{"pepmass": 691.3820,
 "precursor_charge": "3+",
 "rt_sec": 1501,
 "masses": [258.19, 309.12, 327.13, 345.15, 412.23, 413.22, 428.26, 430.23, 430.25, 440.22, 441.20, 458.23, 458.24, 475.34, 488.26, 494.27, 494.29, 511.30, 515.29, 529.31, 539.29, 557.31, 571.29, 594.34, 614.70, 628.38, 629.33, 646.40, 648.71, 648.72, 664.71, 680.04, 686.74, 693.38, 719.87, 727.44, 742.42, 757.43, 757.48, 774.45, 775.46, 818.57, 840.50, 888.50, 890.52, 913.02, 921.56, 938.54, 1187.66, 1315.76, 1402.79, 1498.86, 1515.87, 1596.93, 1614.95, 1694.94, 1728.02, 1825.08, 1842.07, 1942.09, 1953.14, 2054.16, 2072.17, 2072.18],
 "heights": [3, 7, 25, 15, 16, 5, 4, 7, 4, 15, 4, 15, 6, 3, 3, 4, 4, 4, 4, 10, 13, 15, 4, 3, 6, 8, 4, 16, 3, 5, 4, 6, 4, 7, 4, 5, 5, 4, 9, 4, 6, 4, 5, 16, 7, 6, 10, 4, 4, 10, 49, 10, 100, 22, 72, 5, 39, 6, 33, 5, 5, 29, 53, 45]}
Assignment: ETNLVISKAEVNQGNTVKK
Estimated probability: 99%
Formula: C88H154N26O31
Calculated monoisotopic mass: 2071.1273 Da
Precursor mass error: -1.5 ppm
Bond coverage: 12 of 18
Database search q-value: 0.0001
Order not fixed by the main ion series: E1-T2, A9-E10, G14-N15, T16-K19
Fragment matches: y2-NH3 (258.19); b3-H2O (327.13); b3 (345.15); internal TNLV (428.26); b4-H2O (440.22); b4-NH3 (441.20); b4 (458.23); y4 (475.34); y9^2 (494.29); a5 (529.31); b5-H2O (539.29); b5 (557.31); y17^3 (614.70); y6-H2O (628.38); y6 (646.40); y13-NH3^2 (693.38); y7-NH3 (757.43); y7 (774.45); y8 (888.50); y17-NH3^2 (913.02); b9-H2O (938.54); y11 (1187.66); y12 (1315.76); y13 (1402.79); y14-NH3 (1498.86); y14 (1515.87); y15-H2O (1596.93); y15 (1614.95); y16 (1728.02); y17 (1842.07); precursor (2072.17)

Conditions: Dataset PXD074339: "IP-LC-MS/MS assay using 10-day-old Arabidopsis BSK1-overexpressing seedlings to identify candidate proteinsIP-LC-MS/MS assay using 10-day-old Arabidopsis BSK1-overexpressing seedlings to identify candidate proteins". Sample from Arabidopsis thaliana. The peptides result from digestion with trypsin. The mass spectrometer used was timsTOF Pro, with CID as the fragmentation method.